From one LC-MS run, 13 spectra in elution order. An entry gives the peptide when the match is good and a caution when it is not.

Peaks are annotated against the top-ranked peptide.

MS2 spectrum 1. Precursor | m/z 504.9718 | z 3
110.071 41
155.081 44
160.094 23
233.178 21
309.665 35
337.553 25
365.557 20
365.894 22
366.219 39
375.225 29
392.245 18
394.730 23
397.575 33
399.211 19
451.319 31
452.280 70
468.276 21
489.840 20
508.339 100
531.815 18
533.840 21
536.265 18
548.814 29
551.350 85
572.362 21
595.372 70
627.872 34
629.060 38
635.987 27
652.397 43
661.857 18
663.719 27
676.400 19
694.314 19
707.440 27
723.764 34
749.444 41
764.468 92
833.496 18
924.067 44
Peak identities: 451.32 [y(1)], 508.34 [y(2)], 595.37 [y(3)], 652.40 [y(4)], 749.44 [y(5)], 375.23 [y(5)²⁺], 452.28 [b(1)], 551.35 [b(2)], 707.44 [b(4)], 764.47 [b(5)], 366.22 [y(5)-H2O²⁺], 394.73 [y(6)-H2O²⁺], 155.08 [internal GP]
Best hit: [+304.2071]-FVVGGPGSGK[+304.2071], probability 99%

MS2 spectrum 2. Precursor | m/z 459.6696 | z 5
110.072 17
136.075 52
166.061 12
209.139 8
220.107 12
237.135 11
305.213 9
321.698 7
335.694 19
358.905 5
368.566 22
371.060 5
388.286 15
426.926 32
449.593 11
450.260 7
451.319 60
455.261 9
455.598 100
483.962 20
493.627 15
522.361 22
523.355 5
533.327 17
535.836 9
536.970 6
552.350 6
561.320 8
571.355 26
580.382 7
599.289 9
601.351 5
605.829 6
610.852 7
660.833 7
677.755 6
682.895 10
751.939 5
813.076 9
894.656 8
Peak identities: 451.32 [y(1)], 522.36 [y(2)], 533.33 [b(2)], 335.69 [b(3)²⁺], 682.90 [b(6)²⁺], 455.60 [b(6)³⁺], 536.97 [b(8)³⁺], 110.07 [immonium H], 136.08 [immonium Y], 305.21 [cleaved tag]
Best hit: [+304.2071]-LDHK[+304.2071]FDLMYAK[+304.2071] with an M+1 precursor, probability 98%

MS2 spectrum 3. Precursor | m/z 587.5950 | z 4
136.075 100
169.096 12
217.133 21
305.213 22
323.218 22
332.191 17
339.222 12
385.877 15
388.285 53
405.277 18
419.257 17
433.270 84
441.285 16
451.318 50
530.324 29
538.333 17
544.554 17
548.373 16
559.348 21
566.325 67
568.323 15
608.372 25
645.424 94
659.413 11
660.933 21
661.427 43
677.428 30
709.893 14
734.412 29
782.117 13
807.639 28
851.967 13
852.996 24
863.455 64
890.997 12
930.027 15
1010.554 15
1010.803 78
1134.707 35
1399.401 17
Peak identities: 451.32 [y(1)], 548.37 [y(2)], 645.42 [y(3)], 323.22 [y(3)²⁺], 661.43 [y(6)²⁺], 441.29 [y(6)³⁺], 419.26 [b(1)], 566.33 [b(2)], 734.41 [b(4)], 863.46 [b(5)], 851.97 [b(9)²⁺], 538.33 [a(2)], 169.10 [internal PA], 677.43 [internal PFK[+304.2071]], 136.08 [immonium Y], 305.21 [cleaved tag]
Best hit: [+304.2071]-NFPAEYPFK[+304.2071]PPK[+304.2071], probability 99%

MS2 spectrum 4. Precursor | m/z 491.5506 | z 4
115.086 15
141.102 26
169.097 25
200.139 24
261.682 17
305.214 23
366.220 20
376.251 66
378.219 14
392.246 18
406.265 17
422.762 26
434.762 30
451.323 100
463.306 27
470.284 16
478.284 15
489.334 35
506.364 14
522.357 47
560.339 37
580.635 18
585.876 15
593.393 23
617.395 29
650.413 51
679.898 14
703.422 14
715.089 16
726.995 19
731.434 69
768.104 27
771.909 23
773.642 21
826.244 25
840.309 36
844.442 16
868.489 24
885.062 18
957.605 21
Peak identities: 451.32 [y(1)], 522.36 [y(2)], 261.68 [y(2)²⁺], 593.39 [y(3)], 650.41 [y(4)], 560.34 [y(9)²⁺], 376.25 [b(1)], 489.33 [b(2)], 617.40 [b(3)], 731.43 [b(4)], 957.61 [b(6)], 141.10 [internal PA-CO], 169.10 [internal PA], 305.21 [cleaved tag]
Best hit: [+304.2071]-ALQNIIPASTGAAK[+304.2071], probability 99%

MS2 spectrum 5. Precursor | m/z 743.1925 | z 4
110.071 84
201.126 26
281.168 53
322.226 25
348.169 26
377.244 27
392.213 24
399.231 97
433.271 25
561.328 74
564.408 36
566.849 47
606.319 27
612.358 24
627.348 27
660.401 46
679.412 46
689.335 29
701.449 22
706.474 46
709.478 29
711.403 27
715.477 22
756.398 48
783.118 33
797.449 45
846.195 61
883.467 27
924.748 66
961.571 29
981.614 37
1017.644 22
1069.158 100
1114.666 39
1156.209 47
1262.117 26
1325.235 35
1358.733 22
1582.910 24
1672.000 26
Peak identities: 564.41 [y(2)], 706.47 [y(4)], 1017.64 [y(7)], 1114.67 [y(8)], 433.27 [b(1)], 561.33 [b(2)], 660.40 [b(3)], 797.45 [b(4)], 399.23 [b(4)²⁺], 627.35 [b(8)²⁺], 110.07 [immonium H]
Best hit: [+304.2071]-QQVHVELDVAK[+304.2071]PDLT[-18.0106]AALK[+304.2071], probability 55%; [+304.2071]-QQVHVELDVAK[+304.2071]PD[-18.0106]LTAALK[+304.2071], probability 30%; another sequence or form, probability 15%
These differ only in where the modification sits.

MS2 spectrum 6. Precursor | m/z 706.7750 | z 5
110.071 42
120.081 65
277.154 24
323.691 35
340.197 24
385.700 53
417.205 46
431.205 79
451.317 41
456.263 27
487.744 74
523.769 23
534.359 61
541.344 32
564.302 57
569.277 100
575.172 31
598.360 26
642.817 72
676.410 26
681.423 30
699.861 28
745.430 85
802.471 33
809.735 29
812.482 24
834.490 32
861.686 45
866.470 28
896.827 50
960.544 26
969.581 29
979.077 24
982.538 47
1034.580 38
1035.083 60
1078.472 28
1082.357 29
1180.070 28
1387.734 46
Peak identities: 451.32 [y(1)], 598.36 [y(2)], 745.43 [y(3)], 982.54 [y(14)²⁺], 541.34 [b(2)], 431.21 [b(4)²⁺], 487.74 [b(5)²⁺], 569.28 [b(6)²⁺], 642.82 [b(7)²⁺], 534.36 [y(2)-CH4SO], 110.07 [immonium H], 120.08 [immonium F]
Best hit: [+304.2071]-VHC[+57.0215]C[+57.0215]LYFIPATGHSLRPLDIEFM[+15.9949]K[+304.2071] with an M+1 precursor, probability 90%

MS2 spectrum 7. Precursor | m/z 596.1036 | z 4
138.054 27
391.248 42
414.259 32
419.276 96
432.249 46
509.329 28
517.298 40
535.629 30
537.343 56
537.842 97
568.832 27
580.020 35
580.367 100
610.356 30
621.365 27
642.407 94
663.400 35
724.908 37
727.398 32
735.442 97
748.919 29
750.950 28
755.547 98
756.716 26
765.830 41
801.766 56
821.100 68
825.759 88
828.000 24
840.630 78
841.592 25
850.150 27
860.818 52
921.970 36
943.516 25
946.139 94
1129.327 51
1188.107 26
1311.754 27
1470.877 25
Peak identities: 580.37 [y(2)], 727.40 [y(3)], 537.34 [b(7)²⁺], 642.41 [b(9)²⁺], 735.44 [b(11)²⁺], 663.40 [y(3)-CH4SO], 537.84 [b(7)²⁺ isotope]
Best hit: [+304.2071]-RPVVLFGPIADIAM[+15.9949]EK[+304.2071] with an M+1 precursor, probability 65%; another sequence or form, probability 35%

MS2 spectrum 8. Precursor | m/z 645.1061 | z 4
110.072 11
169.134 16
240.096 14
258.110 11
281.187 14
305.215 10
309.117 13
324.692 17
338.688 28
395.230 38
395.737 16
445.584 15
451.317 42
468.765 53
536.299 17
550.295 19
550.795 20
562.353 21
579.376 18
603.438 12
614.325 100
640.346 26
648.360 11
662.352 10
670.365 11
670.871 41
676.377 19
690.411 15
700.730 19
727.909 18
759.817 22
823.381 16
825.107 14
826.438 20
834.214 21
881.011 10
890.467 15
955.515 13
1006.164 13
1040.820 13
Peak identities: 451.32 [y(1)], 579.38 [y(2)], 676.38 [b(3)], 338.69 [b(3)²⁺], 395.23 [b(4)²⁺], 468.77 [b(5)²⁺], 550.30 [b(6)²⁺], 614.33 [b(7)²⁺], 670.87 [b(8)²⁺], 562.35 [y(2)-NH3], 690.41 [y(3)-H2O], 662.35 [b(8)-NH3²⁺], 890.47 [b(13)-H2O²⁺], 640.35 [parent-H2O⁴⁺], 110.07 [immonium H], 305.22 [cleaved tag], 550.80 [b(6)²⁺ isotope]
Best hit: [+304.2071]-SFHIFYQLIEGASAEQK[+304.2071] with an M+1 precursor, probability 99%

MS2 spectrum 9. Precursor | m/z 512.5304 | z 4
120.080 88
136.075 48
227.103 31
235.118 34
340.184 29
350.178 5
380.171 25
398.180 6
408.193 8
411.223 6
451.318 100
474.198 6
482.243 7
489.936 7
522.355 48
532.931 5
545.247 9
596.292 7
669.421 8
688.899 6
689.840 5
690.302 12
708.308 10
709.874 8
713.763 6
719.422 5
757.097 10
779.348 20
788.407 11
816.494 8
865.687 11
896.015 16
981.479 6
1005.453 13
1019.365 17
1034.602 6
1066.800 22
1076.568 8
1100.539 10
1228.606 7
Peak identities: 451.32 [y(1)], 522.36 [y(2)], 669.42 [y(3)], 816.49 [y(4)], 235.12 [b(2)], 398.18 [b(3)], 545.25 [b(4)], 708.31 [b(5)], 779.35 [b(6)], 1005.45 [b(8)], 689.84 [b(11)²⁺], 380.17 [b(3)-H2O], 690.30 [b(5)-H2O], 227.10 [internal PE], 340.18 [internal PEL], 408.19 [internal PYF], 411.22 [internal APEL], 474.20 [internal YFY], 120.08 [immonium F], 136.08 [immonium Y]
Best hit: HPYFYAPELLFFAK[+304.2071], probability 99%

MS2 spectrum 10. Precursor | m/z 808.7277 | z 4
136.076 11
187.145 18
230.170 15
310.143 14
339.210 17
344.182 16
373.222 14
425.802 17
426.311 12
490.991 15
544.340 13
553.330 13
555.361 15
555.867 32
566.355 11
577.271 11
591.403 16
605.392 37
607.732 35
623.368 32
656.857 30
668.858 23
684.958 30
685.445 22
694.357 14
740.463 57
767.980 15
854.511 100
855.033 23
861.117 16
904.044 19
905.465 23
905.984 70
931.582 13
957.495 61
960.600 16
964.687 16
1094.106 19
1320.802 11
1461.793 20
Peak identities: 566.36 [y(2)], 623.37 [y(3)], 425.80 [b(2)²⁺], 555.87 [b(4)²⁺], 605.39 [b(5)²⁺], 740.46 [b(8)²⁺], 854.51 [b(10)²⁺], 904.04 [b(11)²⁺], 960.60 [b(12)²⁺], 136.08 [immonium Y]
Best hit: [+304.2071]-LK[+304.2071]PYVAAQLDVLPETFTLGDK[+304.2071] with an M+1 precursor, probability 90%

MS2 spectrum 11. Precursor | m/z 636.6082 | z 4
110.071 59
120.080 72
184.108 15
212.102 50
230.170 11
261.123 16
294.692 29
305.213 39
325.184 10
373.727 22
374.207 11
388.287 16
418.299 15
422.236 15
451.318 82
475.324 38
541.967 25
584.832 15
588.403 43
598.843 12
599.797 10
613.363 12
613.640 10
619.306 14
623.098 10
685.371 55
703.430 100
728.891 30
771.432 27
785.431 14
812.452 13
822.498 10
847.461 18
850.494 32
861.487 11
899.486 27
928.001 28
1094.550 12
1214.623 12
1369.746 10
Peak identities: 451.32 [y(1)], 294.69 [y(2)²⁺], 373.73 [y(4)²⁺], 1369.75 [y(9)], 685.37 [y(9)²⁺], 847.46 [y(12)²⁺], 418.30 [b(1)], 475.32 [b(2)], 588.40 [b(3)], 703.43 [b(4)], 850.49 [b(5)], 822.50 [a(5)], 184.11 [internal PN-CO], 212.10 [internal PN], 261.12 [internal PY], 325.18 [internal PNL], 374.21 [internal LPY], 110.07 [immonium H], 120.08 [immonium F], 305.21 [cleaved tag]
Best hit: [+304.2071]-LGLDFPNLPYLIDGTHK[+304.2071] with a sodium ion in place of a proton (+21.982 Da); the site is not settled, probability 90%

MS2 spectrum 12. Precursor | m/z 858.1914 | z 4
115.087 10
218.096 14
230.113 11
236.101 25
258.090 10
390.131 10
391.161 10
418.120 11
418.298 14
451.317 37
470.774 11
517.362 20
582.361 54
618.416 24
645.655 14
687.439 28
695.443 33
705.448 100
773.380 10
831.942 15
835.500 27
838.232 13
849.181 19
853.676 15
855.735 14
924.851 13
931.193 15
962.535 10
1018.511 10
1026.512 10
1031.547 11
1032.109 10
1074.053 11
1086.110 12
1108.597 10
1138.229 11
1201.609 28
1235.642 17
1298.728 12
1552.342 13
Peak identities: 451.32 [y(1)], 582.36 [y(2)], 695.44 [y(3)], 418.30 [b(1)], 517.36 [b(2)], 618.42 [b(3)], 705.45 [b(4)], 962.54 [b(6)], 1235.64 [b(8)], 687.44 [b(4)-H2O], 258.09 [internal PC[+57.0215]], 418.12 [internal PC[+57.0215]C[+57.0215]]
Best hit: [+304.2071]-LVTSPC[+57.0215]C[+57.0215]IVTSTYGWTAN[+0.9840]MERIMK[+304.2071] with an M+2 precursor, probability 80%; [+304.2071]-LVTSPC[+57.0215]C[+57.0215]IVTSTYGWTANMERIMK[+304.2071] with an M+3 precursor, probability 10%
The 1 Da shift has two readings: isotope or deamidation.

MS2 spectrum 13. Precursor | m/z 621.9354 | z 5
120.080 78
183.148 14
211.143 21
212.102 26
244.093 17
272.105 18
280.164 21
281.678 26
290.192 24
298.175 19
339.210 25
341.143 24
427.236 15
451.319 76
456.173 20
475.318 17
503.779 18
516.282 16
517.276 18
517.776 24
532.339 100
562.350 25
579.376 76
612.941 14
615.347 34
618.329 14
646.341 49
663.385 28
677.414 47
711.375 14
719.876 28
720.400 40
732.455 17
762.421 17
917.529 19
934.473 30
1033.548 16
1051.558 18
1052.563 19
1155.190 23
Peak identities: 451.32 [y(1)], 579.38 [y(2)], 290.19 [y(2)²⁺], 646.34 [y(9)²⁺], 719.88 [y(10)²⁺], 475.32 [b(2)], 532.34 [b(3)], 663.39 [b(4)], 720.40 [b(5)], 1051.56 [b(8)], 562.35 [y(2)-NH3], 281.68 [y(2)-NH3²⁺], 934.47 [b(7)-H2O], 1033.55 [b(8)-H2O], 183.15 [internal PI-CO], 211.14 [internal PI], 212.10 [internal PN], 244.09 [internal NE], 280.16 [internal TVP-H2O], 298.18 [internal TVP], 341.14 [internal PNE], 456.17 [internal PNED], 516.28 [internal PISFA], 615.35 [internal PISFAV], 120.08 [immonium F], 1052.56 [b(8) isotope]
Best hit: [+304.2071]-GIGMGMTVPISFAVFPNEDGSLQK[+304.2071] with an M+2 precursor, probability 90%

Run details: Organism: Homo sapiens. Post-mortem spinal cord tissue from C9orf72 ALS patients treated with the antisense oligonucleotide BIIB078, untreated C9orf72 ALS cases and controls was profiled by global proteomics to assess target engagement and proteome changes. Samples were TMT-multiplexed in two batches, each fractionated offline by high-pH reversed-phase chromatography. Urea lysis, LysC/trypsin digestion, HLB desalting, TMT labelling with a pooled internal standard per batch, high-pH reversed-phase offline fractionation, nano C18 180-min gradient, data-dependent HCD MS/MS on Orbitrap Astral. Sample details: run type: fraction series; material: spinal cord tissue; extract: high-pH reversed-phase peptide fraction; fraction: 28. Digestion of the proteins employed trypsin. Instrument and fragmentation method: Orbitrap Astral, HCD.